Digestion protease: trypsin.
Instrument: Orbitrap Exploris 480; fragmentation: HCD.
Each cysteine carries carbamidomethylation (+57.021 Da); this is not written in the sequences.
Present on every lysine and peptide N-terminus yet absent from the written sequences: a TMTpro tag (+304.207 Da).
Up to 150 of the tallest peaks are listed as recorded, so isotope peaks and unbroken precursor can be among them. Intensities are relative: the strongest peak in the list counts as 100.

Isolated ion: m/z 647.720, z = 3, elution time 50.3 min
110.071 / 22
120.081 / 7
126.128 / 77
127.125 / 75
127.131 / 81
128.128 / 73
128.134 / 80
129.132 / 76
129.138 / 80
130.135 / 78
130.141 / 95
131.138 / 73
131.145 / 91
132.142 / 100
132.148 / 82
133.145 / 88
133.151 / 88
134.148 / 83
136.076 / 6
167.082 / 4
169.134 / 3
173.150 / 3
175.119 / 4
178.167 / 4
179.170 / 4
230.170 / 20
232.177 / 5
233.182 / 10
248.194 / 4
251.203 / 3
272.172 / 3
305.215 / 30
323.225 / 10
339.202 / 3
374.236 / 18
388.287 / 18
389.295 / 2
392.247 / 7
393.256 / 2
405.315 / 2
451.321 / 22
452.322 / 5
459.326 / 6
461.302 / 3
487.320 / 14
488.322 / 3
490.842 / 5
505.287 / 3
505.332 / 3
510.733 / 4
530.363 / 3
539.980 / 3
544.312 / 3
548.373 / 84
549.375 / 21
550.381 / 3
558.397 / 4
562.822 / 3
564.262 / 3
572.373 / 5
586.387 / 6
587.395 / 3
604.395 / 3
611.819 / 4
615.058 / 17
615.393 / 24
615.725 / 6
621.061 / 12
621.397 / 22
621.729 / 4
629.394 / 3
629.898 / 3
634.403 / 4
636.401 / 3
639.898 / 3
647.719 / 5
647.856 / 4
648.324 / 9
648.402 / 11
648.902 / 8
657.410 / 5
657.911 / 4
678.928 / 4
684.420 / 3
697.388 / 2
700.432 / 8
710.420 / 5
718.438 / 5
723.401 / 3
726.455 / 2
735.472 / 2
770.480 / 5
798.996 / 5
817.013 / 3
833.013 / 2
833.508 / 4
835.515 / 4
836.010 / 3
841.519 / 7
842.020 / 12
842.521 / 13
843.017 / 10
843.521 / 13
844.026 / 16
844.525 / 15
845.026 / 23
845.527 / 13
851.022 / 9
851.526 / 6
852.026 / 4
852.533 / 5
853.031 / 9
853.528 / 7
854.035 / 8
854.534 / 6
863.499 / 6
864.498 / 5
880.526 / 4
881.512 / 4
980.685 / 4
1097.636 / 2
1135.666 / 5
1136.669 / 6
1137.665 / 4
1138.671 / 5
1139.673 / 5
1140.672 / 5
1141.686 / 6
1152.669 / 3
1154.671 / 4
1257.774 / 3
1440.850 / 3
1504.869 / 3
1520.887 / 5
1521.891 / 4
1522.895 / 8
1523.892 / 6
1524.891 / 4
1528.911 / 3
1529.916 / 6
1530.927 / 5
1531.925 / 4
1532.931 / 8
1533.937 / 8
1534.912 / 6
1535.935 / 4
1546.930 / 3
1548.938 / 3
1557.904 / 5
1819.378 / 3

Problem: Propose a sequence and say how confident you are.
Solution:
#1 S(+79.97)IVNYKPK, 99%

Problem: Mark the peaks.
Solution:
126.128,reporter ion
127.125,reporter ion
127.131,reporter ion
128.128,reporter ion
128.134,reporter ion
129.132,reporter ion
129.138,reporter ion
130.135,reporter ion
130.141,reporter ion
131.138,reporter ion
131.145,reporter ion
132.142,reporter ion
132.148,reporter ion
133.145,reporter ion
133.151,reporter ion
134.148,reporter ion
136.076,immonium Y
305.215,cleaved tag
451.321,y(1)
452.322,y(1) 13C
487.320,b(2)-H3PO4
488.322,b(2)-H3PO4 13C
490.842,y(3) 2+
530.363,y(2)-H2O
548.373,y(2)
549.375,y(2) 13C
550.381,y(2) 13C2
572.373,y(4) 2+
586.387,b(3)-H3PO4
587.395,b(3)-H3PO4 13C
615.058,prec-H3PO4 3+
615.393,prec-H3PO4 3+ 13C
615.725,prec-H3PO4 3+ 13C2
629.394,y(5) 2+
629.898,y(5) 2+ 13C
647.719,prec 3+
678.928,y(6) 2+
697.388,b(6) 2+
700.432,b(4)-H3PO4
710.420,internal NYK
735.472,y(7) 2+
863.499,b(5)-H3PO4
864.498,b(5)-H3PO4 13C
980.685,y(3)
1257.774,y(5)

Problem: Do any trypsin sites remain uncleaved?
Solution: No missed cleavages.

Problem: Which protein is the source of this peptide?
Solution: Alpha-actinin-1 (ACTN1, P12814), residues 677 to 684.